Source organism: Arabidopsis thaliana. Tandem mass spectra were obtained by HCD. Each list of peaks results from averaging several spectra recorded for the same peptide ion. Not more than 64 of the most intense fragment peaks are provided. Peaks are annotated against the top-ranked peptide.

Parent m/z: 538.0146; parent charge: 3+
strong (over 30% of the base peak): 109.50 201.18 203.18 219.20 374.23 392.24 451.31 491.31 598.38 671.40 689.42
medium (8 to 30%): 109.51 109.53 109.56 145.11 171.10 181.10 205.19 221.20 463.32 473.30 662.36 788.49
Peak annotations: b2 = 491.31, b1 = 392.24, b4-H2O = 671.40, y1 = 451.31, y2 = 598.38, b4 = 689.42, b2-H2O = 473.30, b5 = 788.49, a2 = 463.32
Suggested sequence: (+304.21)-SVPTVIIFK(+304.21) [near certain]
Modified residues: an iTRAQ 8-plex tag on the N-terminus and an iTRAQ 8-plex tag on K9; Explained intensity: 51%; Residues whose order the peaks leave open: P3-T4